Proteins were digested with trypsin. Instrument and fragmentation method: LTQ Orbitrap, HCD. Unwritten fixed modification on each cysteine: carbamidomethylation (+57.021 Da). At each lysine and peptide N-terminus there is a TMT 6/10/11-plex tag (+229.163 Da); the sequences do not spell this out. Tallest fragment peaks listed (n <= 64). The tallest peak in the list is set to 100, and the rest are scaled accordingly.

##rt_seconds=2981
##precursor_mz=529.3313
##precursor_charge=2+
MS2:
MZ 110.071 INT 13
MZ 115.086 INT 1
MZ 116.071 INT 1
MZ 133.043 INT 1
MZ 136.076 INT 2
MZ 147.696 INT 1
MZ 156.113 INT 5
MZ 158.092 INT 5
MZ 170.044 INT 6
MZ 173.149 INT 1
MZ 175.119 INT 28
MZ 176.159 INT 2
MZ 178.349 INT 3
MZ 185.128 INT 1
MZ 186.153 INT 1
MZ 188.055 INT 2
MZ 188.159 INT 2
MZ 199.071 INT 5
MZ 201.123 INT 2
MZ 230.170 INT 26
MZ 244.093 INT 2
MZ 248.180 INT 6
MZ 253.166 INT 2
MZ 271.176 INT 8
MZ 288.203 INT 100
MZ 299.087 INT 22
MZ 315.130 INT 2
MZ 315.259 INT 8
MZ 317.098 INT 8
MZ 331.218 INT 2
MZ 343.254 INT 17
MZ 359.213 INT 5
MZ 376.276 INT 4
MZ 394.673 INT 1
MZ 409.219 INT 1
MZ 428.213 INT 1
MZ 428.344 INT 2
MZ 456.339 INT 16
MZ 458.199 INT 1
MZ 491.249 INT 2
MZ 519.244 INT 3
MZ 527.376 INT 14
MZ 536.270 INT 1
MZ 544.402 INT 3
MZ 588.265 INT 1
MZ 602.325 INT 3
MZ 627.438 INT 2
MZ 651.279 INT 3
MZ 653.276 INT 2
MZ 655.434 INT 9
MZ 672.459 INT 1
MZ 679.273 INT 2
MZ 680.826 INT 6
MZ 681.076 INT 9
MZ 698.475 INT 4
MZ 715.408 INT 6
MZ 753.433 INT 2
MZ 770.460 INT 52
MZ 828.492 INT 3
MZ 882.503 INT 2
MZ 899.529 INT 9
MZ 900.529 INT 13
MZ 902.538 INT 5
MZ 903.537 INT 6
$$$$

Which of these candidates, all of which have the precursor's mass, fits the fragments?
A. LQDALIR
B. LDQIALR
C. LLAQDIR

Select C (LLAQDIR).

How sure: good
Matched peaks: 158.09 (y(1)-NH3) | 175.12 (y(1)) | 185.13 (int(LA)) | 230.17 (intact tag) | 244.09 (int(QD)) | 271.18 (y(2)-NH3) | 288.20 (y(2)) | 315.13 (int(AQD)) | 315.26 (a(1)) | 343.25 (b(1)) | 428.21 (int(LAQD)) | 428.34 (a(2)) | 456.34 (b(2)) | 527.38 (b(3)) | 602.33 (y(5)) | 627.44 (a(4)) | 655.43 (b(4)) | 715.41 (y(6)) | 753.43 (b(5)-NH3) | 770.46 (b(5))